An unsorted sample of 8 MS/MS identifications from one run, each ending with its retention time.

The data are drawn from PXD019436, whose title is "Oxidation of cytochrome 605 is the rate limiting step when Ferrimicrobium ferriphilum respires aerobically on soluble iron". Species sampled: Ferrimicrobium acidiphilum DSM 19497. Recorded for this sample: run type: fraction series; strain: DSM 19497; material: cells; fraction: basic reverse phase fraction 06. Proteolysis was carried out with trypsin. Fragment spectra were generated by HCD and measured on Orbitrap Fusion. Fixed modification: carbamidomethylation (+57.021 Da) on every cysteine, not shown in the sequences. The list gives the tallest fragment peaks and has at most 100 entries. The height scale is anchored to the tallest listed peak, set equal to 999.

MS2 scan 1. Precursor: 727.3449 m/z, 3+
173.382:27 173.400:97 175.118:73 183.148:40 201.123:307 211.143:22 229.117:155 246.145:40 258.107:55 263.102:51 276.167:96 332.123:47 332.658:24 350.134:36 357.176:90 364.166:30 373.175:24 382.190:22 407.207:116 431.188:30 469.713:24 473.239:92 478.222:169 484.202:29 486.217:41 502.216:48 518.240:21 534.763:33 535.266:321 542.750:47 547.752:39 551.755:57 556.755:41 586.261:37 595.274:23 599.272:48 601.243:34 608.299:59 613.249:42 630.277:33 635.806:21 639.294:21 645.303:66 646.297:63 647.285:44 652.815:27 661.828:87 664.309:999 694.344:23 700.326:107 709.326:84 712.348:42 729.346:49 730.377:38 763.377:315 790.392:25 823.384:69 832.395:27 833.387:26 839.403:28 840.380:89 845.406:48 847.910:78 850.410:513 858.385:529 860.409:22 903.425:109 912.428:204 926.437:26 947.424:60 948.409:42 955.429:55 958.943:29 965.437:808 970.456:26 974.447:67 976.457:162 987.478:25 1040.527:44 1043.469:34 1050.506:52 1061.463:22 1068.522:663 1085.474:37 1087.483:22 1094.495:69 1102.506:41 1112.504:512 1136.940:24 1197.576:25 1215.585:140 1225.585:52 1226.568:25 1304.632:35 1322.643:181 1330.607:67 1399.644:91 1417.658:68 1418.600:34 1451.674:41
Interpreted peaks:
175.12,y1 +R
276.17,y2 +T
407.21,y3 +M
535.27,y4 +Q
664.31,y5 +E
332.66,y5²⁺
763.38,y6 +V
382.19,y6²⁺
850.41,y7 +S
965.44,y8 +D
1112.50,y9 +F
556.76,y9²⁺
1225.59,y10 +L
1322.64,y11 +P
661.83,y11²⁺
1451.67,y12 +E
790.39,y13²⁺ +K
847.91,y14²⁺ +D
912.43,y15²⁺ +E
976.46,y16²⁺ +Q
229.12,b2 +DL
357.18,b3 +Q
486.22,b4 +E
601.24,b5 +D
729.35,b6 +K
858.39,b7 +E
955.43,b8 +P
478.22,b8²⁺
1068.52,b9 +L
534.76,b9²⁺
1215.59,b10 +F
608.30,b10²⁺
1330.61,b11 +D
1417.66,b12 +S
709.33,b12²⁺
823.38,b14²⁺ +VE
518.24,y4-NH3
646.30,y5-H2O
647.29,y5-NH3
832.40,y7-H2O
833.39,y7-NH3
947.42,y8-H2O
948.41,y8-NH3
1094.50,y9-H2O
547.75,y9-H2O²⁺
1304.63,y11-H2O
652.82,y11-H2O²⁺
903.43,y15-H2O²⁺
840.38,b7-H2O
469.71,b8-NH3²⁺
1050.51,b9-H2O
1197.58,b10-H2O
1399.64,b12-H2O
700.33,b12-H2O²⁺
201.12,a2
1040.53,a9
183.15,PL-CO internal
211.14,PL internal
258.11,QE internal
263.10,FD internal
332.12,FDS-H2O internal
350.13,FDS internal
473.24,PLFD internal
502.22,EDKE internal
Top hit: DLQEDKEPLFDSVEQMTR
Posterior probability: 0.99
RT: 36.9 min

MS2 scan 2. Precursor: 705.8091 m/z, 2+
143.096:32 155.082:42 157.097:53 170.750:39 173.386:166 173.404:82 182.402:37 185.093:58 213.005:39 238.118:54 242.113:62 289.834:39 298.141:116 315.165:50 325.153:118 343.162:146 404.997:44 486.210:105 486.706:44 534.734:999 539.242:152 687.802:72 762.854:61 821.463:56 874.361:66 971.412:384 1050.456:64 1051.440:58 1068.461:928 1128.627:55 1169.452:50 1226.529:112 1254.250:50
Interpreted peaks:
539.24,y4
874.36,y7 +GYD
971.41,y8 +P
486.21,y8²⁺
1068.46,y9 +P
534.73,y9²⁺
1226.53,y11 +GT
185.09,b2 +SP
242.11,b3 +G
343.16,b4 +T
1050.46,y9-H2O
1051.44,y9-NH3
325.15,b4-H2O
157.10,a2
315.17,a4
155.08,PG internal
Top hit: SPGTPPGYDGFCR
Posterior probability: 0.99
RT: 26.6 min

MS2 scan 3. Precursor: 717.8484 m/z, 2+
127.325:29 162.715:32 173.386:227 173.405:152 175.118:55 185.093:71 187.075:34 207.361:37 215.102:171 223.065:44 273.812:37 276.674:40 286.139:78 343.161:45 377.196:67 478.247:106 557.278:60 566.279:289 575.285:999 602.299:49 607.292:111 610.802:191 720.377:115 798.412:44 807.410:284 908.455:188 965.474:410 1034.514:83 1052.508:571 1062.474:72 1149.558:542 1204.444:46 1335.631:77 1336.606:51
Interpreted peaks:
175.12,y1 +R
377.20,y3 +AM
478.25,y4 +T
607.29,y5 +E
720.38,y6 +L
807.41,y7 +S
908.46,y8 +T
965.47,y9 +G
1052.51,y10 +S
1149.56,y11 +P
575.29,y11²⁺
610.80,y12²⁺ +A
1335.63,y13 +D
215.10,b2 +VD
286.14,b3 +A
1034.51,y10-H2O
566.28,y11-H2O²⁺
602.30,y12-NH3²⁺
185.09,PS internal
343.16,PSGT internal
Top hit: VDAPSGTSLETAMR
Posterior probability: 0.99
RT: 28.2 min

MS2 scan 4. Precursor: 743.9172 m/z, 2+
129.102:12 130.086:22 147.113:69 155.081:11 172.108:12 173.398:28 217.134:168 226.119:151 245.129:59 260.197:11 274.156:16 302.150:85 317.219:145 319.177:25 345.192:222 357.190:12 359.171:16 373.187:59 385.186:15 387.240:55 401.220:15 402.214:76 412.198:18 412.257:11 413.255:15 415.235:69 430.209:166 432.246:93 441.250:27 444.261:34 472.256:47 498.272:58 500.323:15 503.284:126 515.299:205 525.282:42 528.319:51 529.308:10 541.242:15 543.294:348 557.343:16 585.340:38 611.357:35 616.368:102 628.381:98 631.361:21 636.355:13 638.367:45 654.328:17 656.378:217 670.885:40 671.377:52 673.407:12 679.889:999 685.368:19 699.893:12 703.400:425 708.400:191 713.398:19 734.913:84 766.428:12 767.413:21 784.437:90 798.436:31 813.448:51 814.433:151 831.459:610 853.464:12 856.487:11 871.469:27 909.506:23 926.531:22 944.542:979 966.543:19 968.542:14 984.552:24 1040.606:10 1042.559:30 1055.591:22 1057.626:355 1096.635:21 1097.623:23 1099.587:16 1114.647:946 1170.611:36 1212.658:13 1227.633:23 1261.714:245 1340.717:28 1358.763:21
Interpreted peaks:
147.11,y1 +K
260.20,y2 +I
317.22,y3 +G
432.25,y4 +D
503.28,y5 +A
616.37,y6 +L
703.40,y7 +S
831.46,y8 +Q
944.54,y9 +L
1057.63,y10 +L
1114.65,y11 +G
1261.71,y12 +F
631.36,y12²⁺
1358.76,y13 +P
679.89,y13²⁺
708.40,y14²⁺ +G
226.12,b3 +AGP
373.19,b4 +F
430.21,b5 +G
543.29,b6 +L
656.38,b7 +L
784.44,b8 +Q
871.47,b9 +S
984.55,b10 +L
1055.59,b11 +A
1170.61,b12 +D
1227.63,b13 +G
1340.72,b14 +I
129.10,y1-H2O
130.09,y1-NH3
813.45,y8-H2O
814.43,y8-NH3
926.53,y9-H2O
1040.61,y10-NH3
1096.64,y11-H2O
1097.62,y11-NH3
670.89,y13-H2O²⁺
671.38,y13-NH3²⁺
699.89,y14-NH3²⁺
412.20,b5-H2O
525.28,b6-H2O
638.37,b7-H2O
766.43,b8-H2O
767.41,b8-NH3
853.46,b9-H2O
966.54,b10-H2O
345.19,a4
402.21,a5
515.30,a6
628.38,a7
734.91,parent-H2O²⁺
155.08,GP internal
217.13,PF-CO internal
245.13,PF internal
302.15,GPF internal
359.17,GPFG internal
412.26,GLLQ internal
415.24,PFGL internal
528.32,PFGLL internal
Top hit: AGPFGLLQSLADGIK
Posterior probability: 0.99
RT: 46.9 min

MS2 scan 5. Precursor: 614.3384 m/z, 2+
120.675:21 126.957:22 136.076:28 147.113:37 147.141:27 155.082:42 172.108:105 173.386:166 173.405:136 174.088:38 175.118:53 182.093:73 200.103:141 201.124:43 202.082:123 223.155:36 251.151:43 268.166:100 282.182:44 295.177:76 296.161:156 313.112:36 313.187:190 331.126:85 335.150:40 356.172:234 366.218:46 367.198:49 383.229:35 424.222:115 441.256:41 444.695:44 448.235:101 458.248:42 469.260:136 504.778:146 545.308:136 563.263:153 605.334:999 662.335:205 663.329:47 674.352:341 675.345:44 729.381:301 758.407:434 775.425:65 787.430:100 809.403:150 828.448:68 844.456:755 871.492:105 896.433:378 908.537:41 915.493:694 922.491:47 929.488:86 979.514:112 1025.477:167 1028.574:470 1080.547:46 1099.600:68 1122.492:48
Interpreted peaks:
175.12,y1 +R
545.31,y4 +EQI
674.35,y5 +E
787.43,y6 +L
844.46,y7 +G
915.49,y8 +A
458.25,y8²⁺
1028.57,y9 +I
1099.60,y10 +A
200.10,b2 +QA
313.19,b3 +I
182.09,b2-H2O
295.18,b3-H2O
296.16,b3-NH3
366.22,b4-H2O
367.20,b4-NH3
424.22,b5-NH3
172.11,a2
605.33,parent-H2O²⁺
Top hit: QAIAGLEEQIR
Posterior probability: 0.99
RT: 29.0 min

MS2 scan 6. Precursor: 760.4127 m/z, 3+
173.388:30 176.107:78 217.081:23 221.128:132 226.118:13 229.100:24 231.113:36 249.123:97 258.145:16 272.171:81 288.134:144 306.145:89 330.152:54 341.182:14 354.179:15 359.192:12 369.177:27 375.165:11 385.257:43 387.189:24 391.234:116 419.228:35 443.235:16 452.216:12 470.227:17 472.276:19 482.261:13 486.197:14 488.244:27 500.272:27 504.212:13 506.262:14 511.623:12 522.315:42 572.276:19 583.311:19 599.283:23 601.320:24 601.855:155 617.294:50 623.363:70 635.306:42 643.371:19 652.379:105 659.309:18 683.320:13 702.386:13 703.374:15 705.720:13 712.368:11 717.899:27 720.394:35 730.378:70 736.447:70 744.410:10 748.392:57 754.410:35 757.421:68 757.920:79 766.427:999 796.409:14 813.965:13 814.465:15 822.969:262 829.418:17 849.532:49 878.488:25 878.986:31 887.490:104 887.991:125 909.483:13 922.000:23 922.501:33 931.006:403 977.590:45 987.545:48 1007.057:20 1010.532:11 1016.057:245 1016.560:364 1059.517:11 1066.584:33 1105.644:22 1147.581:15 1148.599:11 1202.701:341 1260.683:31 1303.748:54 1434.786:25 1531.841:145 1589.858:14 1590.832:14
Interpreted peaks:
272.17,y2 +PR
385.26,y3 +L
522.32,y4 +H
623.36,y5 +T
736.45,y6 +L
849.53,y7 +L
977.59,y8 +Q
1105.64,y9 +Q
1202.70,y10 +P
601.86,y10²⁺
1303.75,y11 +T
652.38,y11²⁺
1434.79,y12 +M
717.90,y12²⁺
1531.84,y13 +P
766.43,y13²⁺
822.97,y14²⁺ +L
887.49,y15²⁺ +E
931.01,y16²⁺ +S
987.55,y17²⁺ +L
1016.06,y18²⁺ +G
1066.58,y19²⁺ +T
249.12,b2 +FT
306.15,b3 +G
419.23,b4 +L
506.26,b5 +S
635.31,b6 +E
748.39,b7 +L
643.37,y11-H2O²⁺
757.42,y13-H2O²⁺
757.92,y13-NH3²⁺
813.97,y14-H2O²⁺
878.49,y15-H2O²⁺
922.00,y16-H2O²⁺
922.50,y16-NH3²⁺
1007.06,y18-H2O²⁺
231.11,b2-H2O
288.13,b3-H2O
617.29,b6-H2O
730.38,b7-H2O
1059.52,b10-H2O
221.13,a2
391.23,a4
720.39,a7
754.41,parent-H2O³⁺
217.08,SE internal
226.12,PQ internal
229.10,PM internal
258.15,GLS internal
354.18,PQQ internal
359.19,TGLS internal
387.19,GLSE internal
443.24,LPMT internal
683.32,PMTPQQ internal
814.47,y14-H2O²⁺ isotope
878.99,y15-H2O²⁺ isotope
887.99,y15²⁺ isotope
1016.56,y18²⁺ isotope
Top hit: FTGLSELPMTPQQLLTHLPR
Posterior probability: 0.99
RT: 44.1 min

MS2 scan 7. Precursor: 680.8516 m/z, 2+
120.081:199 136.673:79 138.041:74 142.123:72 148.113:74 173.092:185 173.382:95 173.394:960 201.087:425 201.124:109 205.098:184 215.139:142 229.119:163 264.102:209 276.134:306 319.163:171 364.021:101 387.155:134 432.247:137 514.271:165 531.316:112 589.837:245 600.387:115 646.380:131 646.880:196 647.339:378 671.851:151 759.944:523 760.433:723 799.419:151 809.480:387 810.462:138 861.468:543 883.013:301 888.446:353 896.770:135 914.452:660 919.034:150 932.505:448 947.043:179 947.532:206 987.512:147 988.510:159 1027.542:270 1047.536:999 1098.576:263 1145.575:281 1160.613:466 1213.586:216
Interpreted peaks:
647.34,y5
760.43,y6 +L
861.47,y7 +T
932.51,y8 +A
1047.54,y9 +D
1160.61,y10 +I
201.09,b2 +AE
173.09,a2
671.85,parent-H2O²⁺
Top hit: AEIDATLEELTR
Posterior probability: 0.99
RT: 36.7 min

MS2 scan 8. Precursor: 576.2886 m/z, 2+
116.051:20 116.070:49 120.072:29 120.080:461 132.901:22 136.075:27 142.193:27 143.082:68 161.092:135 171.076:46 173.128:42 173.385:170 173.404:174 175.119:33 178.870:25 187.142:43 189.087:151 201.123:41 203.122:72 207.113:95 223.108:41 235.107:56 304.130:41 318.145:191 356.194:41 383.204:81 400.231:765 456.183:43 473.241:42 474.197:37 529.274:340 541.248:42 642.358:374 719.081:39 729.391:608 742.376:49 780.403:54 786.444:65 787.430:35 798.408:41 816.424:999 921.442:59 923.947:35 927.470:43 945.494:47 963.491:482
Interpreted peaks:
175.12,y1 +R
400.23,y4 +PGA
529.27,y5 +E
642.36,y6 +L
729.39,y7 +S
816.42,y8 +S
963.49,y9 +F
189.09,b2 +ST
383.20,y4-NH3
356.19,y7-H2O²⁺
798.41,y8-H2O
473.24,y9-H2O²⁺
171.08,b2-H2O
318.15,b3-H2O
161.09,a2
173.13,SL-CO internal
201.12,SL internal
207.11,FS-CO internal
235.11,FS internal
120.08,imm F
Top hit: STFSSLEPGAR
Posterior probability: 0.99
RT: 26.7 min